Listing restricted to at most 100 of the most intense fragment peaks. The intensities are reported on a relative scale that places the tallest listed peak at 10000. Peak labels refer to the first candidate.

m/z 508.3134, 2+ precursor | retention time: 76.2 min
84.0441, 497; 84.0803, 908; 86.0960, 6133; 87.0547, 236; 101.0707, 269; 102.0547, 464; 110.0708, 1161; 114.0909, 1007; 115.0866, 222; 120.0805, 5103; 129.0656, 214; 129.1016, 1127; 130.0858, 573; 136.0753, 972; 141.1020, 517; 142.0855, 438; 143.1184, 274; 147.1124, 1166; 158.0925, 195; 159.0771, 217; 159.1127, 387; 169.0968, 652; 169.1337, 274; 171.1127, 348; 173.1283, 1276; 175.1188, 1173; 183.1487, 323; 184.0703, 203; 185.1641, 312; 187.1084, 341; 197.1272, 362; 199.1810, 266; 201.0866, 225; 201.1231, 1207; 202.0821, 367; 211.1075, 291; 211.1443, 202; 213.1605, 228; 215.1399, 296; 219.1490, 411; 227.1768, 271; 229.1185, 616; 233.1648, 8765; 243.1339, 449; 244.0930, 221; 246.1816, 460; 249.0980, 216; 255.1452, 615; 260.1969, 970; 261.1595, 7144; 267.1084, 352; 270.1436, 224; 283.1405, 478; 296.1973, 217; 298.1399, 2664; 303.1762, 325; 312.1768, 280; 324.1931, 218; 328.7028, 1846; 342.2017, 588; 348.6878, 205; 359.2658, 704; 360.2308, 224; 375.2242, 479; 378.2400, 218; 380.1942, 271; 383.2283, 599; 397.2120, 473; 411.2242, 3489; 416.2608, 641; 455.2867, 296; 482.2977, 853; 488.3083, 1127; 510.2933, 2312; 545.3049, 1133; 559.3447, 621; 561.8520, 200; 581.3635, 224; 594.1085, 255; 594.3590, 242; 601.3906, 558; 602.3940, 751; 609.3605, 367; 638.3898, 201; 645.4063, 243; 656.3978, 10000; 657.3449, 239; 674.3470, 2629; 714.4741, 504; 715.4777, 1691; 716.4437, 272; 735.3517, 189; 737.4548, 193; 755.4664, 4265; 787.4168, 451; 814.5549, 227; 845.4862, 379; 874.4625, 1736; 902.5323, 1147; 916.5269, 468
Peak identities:
ion	m/z
immonium E-H2O	84.0441
immonium K-NH3	84.0803
immonium L/I	86.0960
immonium E	102.0547
immonium F	120.0805
y1-H2O	129.1016
y1-NH3	130.0858
PA-CO internal	141.1020
y1	147.1124
PA internal	169.0968
VP-CO internal	169.1337
LV-CO internal	185.1641
VP internal	197.1272
AE internal	201.0866
LV internal	213.1605
EL-CO internal	215.1399
a2	233.1648
EL internal	243.1339
y2	246.1816
b2	261.1595
PAE internal	298.1399
ELV-H2O internal	324.1931
y6 2+	328.7028
ELV internal	342.2017
y3	359.2658
b3	360.2308
y7 2+	378.2400
PAEL internal	411.2242
y4	488.3083
PAELV internal	510.2933
y5	559.3447
y6-H2O	638.3898
y6	656.3978
y7-H2O	737.4548
y7	755.4664
y8	902.5323
ID: LFVPAELVK (confidence 99%)
Mods: none; Chemical formula: C50H82N10O12; Calculated mass: 1014.6114 Da; Precursor error: +0.9 ppm; Bond coverage: 8 of 8; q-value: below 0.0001; Protein match: Polynucleotide kinase 3 phosphatase (TGME49_208320, S8FC50); Protein positions: 430-438; Species: Toxoplasma gondii; Measured neutral mass: 1014.612 Da
Probable second peptide in the scan: GGSVLLIDLK, charge 2, m/z 507.81; its peaks: b3 202.0821, y2 260.1969, y3 375.2242, y5 601.3906, y6 714.4741

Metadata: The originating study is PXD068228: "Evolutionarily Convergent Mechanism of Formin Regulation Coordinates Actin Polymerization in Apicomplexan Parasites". Source species: Toxoplasma gondii ME49. Experimental condition: strain: ME49; extract: in-gel tryptic digest. Cleaved with trypsin. The mass spectrometer used for acquisition was Orbitrap Eclipse.